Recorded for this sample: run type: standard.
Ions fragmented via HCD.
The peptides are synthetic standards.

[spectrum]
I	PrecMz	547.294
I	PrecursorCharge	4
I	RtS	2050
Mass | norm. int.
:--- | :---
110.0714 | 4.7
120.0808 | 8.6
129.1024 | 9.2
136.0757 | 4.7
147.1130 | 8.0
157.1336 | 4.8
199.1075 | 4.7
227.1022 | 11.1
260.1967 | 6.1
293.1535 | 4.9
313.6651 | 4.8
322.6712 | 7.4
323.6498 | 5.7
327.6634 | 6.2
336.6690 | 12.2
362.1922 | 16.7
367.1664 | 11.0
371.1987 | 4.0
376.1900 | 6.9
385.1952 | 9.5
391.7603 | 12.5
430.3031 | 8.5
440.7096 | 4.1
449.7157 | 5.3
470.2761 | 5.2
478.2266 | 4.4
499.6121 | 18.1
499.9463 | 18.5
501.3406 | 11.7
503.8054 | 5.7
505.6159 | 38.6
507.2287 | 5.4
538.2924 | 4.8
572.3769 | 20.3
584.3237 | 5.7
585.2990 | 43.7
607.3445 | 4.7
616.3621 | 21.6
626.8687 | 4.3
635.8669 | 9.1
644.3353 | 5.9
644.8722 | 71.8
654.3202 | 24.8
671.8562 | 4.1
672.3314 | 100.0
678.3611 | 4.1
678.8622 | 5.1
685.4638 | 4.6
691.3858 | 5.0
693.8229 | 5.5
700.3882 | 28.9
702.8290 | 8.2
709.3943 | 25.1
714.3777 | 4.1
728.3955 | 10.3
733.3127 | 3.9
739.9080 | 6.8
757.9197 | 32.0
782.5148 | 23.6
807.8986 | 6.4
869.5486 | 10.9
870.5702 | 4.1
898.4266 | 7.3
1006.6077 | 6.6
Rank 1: IREADSPEGPQHSPLAAGLLK
Probability: 99%
Chemical formula: C95H156N28O31 | Monoisotopic mass: 2185.1491 Da | Explained intensity: 78% | Order taken from the database: I1-A4, P10-Q11, G18-L19
Peak identities: immonium H (110.0714), y1-H2O (129.1024), y1 (147.1130), internal PE-CO (199.1075), internal PE (227.1022), y2 (260.1967), b5++ (293.1535), b6-H2O++ (327.6634), b6++ (336.6690), b7-H2O++ (376.1900), b7++ (385.1952), y8++ (391.7603), y4 (430.3031), b8-H2O++ (440.7096), b8++ (449.7157), b4 (470.2761), b9++ (478.2266), y5 (501.3406), y10++ (503.8054), y15+++ (505.6159), y6 (572.3769), b5 (585.2990), y12++ (616.3621), y13-H2O++ (635.8669), a6 (644.3353), y13++ (644.8722), b6-H2O (654.3202), b6 (672.3314), y7 (685.4638), b13-H2O++ (693.8229), y14-H2O++ (700.3882), b13++ (702.8290), y14++ (709.3943), y15++ (757.9197), y8 (782.5148), b15++ (807.8986), y9 (869.5486), b8 (898.4266), y10 (1006.6077)